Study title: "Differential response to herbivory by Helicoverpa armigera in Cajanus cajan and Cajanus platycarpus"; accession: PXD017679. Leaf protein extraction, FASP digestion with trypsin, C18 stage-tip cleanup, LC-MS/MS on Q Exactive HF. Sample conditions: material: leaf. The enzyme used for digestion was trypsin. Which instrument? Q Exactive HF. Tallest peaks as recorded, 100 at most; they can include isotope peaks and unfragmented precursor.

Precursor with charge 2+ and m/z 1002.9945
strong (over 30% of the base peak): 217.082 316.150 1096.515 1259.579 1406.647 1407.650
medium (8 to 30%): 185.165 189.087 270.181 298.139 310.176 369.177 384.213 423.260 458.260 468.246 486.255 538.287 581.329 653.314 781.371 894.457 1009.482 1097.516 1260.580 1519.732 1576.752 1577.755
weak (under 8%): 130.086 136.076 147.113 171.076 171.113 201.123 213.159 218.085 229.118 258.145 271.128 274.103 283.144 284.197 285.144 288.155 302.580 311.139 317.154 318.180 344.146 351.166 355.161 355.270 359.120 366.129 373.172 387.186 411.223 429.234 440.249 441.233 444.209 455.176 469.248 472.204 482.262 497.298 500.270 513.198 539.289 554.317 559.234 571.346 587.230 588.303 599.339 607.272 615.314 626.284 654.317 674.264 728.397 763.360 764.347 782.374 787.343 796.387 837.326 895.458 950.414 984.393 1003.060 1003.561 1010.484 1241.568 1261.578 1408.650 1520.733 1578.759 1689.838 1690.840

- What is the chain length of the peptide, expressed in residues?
  Its length is 17 residues.

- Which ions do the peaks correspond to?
  y1 +K	147.113
y2 +Y	310.176
y3 +L	423.260
y4 +D	538.287
y5 +D	653.314
y6 +Q	781.371
y7 +L	894.457
y8 +D	1009.482
y9 +S	1096.515
y10 +Y	1259.579
y11 +F	1406.647
y12 +L	1519.732
y13 +G	1576.752
y14 +L	1689.838
b2 +SE	217.082
b3 +V	316.150
b4 +L	429.234
b5 +G	486.255
b6 +L	599.339
y1-17	130.086
y6-18	763.360
y6-17	764.347
y10-18	1241.568
b3-18	298.139
b4-18	411.223
b5-18	468.246
b6-18	581.329
b7-18	728.397
a2	189.087
a3	288.155
a5	458.260
a6	571.346
int LG	171.113
int VL-28	185.165
int EV-28	201.123
int VL	213.159
int EV	229.118
int VLG	270.181
int FY-28	283.144
int LGL	284.197
int FY	311.139
int GLF	318.180
int DDL	344.146
int QDD	359.120
int YSD	366.129
int SDLQ	444.209
int DLQD	472.204
int FYSD	513.198
Y immonium	136.076
b2 iso1	218.085
b3 iso1	317.154
b5-18 iso1	469.248
y4 iso1	539.289
y5 iso1	654.317
y6 iso1	782.374
y7 iso1	895.458
y8 iso1	1010.484
y9 iso1	1097.516
y10 iso1	1260.580
y10 iso2	1261.578
y11 iso1	1407.650
y11 iso2	1408.650
y12 iso1	1520.733
y13 iso1	1577.755
y13 iso2	1578.759
y14 iso1	1690.840

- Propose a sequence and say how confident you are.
  SEVLGLFYSDLQDDLYK
Confidence in the match: confident, 99%

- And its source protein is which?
  glutamate synthase (ferredoxin) (KK1_032080, A0A151RUY7), residues 286 to 302.